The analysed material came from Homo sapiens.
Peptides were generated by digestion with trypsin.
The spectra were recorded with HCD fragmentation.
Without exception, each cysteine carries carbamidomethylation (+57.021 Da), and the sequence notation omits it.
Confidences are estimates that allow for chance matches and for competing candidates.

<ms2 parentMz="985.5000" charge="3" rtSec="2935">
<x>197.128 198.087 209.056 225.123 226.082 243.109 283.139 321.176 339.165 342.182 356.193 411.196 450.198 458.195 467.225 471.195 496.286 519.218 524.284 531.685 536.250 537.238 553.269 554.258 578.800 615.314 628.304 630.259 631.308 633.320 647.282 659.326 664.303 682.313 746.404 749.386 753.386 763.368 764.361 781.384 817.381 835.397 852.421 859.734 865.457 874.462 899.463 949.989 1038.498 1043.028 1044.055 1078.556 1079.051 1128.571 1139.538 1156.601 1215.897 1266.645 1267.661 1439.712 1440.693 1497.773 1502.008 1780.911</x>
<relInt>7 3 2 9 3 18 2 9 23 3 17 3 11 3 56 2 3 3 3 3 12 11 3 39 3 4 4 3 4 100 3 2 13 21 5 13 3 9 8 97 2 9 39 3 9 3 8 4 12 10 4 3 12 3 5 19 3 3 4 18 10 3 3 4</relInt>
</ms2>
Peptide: QLNQSQVAWTGSRPPFPGQQIPSQSSK at M+1 (80%); QLNQSQ[Deamidated]VAWTGSRPPFPGQQIPSQSSK (5%)
Protein match: Aryl hydrocarbon receptor nuclear translocator 2 (ARNT2, Q9HBZ2)
Residues: 566-592
Measured neutral mass: 2953.478 Da (M+1 peak)
Ion assignments, assuming the first: y6 633.320 | b7-NH3 781.384 | b4-NH3 467.225 | b8-NH3 852.421 | b5-NH3 554.258 | b3-NH3 339.165 | b6-NH3 682.313 | y11 1156.601 | b13-NH3 1439.712 | internal NQ 243.109 | b3 356.193 | y14^2 749.386 | y20^2 13C 1079.051 | b9-NH3 1038.498 | y19^2 1043.028 | y4^2 225.123 | y3 321.176 | b16^2 899.463 | b10-NH3 1139.538 | y7 746.404 | y18^2 949.989 | y6-H2O 615.314 | y8 874.462 | y20^2 1078.556 | y14 1497.773 | internal PPF 342.182 | b5-H2O 553.269 | internal PGQQ 411.196 | internal PGQQI 524.284 | y11^2 578.800 | internal PGQ 283.139